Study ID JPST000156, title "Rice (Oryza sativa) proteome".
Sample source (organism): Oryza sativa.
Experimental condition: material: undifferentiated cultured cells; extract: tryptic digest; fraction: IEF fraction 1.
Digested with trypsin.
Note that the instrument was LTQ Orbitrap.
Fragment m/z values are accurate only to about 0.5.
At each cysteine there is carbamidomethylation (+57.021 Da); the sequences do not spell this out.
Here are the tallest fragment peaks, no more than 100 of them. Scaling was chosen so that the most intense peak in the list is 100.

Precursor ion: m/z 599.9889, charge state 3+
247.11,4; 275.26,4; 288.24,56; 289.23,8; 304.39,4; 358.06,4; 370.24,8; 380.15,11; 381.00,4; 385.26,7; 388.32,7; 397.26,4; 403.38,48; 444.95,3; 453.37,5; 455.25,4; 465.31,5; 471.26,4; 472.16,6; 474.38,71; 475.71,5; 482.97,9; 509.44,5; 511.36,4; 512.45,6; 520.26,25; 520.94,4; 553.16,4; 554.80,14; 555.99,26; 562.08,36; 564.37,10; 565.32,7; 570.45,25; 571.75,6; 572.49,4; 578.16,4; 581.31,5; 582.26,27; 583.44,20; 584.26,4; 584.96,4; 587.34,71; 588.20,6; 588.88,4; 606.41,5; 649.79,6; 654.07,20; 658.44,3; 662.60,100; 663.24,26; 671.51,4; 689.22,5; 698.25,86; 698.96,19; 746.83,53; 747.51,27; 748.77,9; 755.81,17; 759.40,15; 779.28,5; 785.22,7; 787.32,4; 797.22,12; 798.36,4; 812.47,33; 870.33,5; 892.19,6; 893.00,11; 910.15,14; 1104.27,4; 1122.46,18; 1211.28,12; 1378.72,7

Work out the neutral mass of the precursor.
Multiplying (m/z − 1.00728) by 3 gives a neutral mass of 1796.945 Da.

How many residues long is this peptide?
Number of residues: 17.

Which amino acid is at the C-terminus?
That is arginine (R).

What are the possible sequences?
#1 IPAEVASEIETAIADLR 0.99

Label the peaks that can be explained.
662.60: b13++
698.25: b14++
474.38: y4+
587.34: y5+
288.24: y2+
746.83: b15-H2O++
403.38: y3+
562.08: b11-H2O++
812.47: b16++
570.45: y5-NH3+ or b11++
520.26: b10++
654.07: b13-H2O++
1122.46: b11-H2O+
755.81: b15++
759.40: y7+
797.22: b8+
380.15: y7++
385.26: y3-H2O+
588.20: y5+ iso1
606.41: b12++
581.31: b6+
798.36: b8+ iso1
658.44: y6+
444.95: y8++

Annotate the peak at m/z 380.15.
m/z 380.15 is y7++: the last 7 residues (TAIADLR), charge 2+.

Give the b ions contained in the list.
b6, b8, b10, b12, b13, b14, b15 and b16.

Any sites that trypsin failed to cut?
Missed cleavages: none.